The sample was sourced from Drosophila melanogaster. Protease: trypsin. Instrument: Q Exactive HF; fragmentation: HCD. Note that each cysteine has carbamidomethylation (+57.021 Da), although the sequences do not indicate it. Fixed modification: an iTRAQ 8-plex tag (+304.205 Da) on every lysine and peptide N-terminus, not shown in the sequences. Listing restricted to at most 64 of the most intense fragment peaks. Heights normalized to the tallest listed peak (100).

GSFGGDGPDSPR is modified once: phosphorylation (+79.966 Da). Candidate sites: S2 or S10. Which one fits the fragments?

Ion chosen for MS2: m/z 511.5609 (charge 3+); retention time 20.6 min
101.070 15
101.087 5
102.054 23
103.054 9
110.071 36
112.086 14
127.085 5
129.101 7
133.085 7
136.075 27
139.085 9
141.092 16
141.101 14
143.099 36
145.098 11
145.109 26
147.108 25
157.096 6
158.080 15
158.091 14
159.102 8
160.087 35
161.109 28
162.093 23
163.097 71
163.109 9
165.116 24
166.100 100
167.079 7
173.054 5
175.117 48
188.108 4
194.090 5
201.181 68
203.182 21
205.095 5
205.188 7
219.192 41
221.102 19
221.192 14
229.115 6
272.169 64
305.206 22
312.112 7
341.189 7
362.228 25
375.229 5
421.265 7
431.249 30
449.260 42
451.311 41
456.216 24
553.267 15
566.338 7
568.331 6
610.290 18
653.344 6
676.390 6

The modification is located at S10, i.e. GSFGGDGPDS[Phospho]PR. Modification at S10 explains b2 at 449.260 and b4 at 653.344; modification at S2 does not.

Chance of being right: 0.99
Marked peaks: [(272.17, "y2"), (175.12, "y1"), (449.26, "b2"), (431.25, "b2-H2O"), (362.23, "b1"), (456.22, "y4-H3PO4"), (305.21, "intact tag"), (610.29, "y6-H3PO4"), (553.27, "y5-H3PO4"), (112.09, "immonium R-NH3"), (158.09, "y1-NH3"), (421.27, "a2"), (341.19, "y3-H3PO4"), (653.34, "b4"), (568.33, "a3")]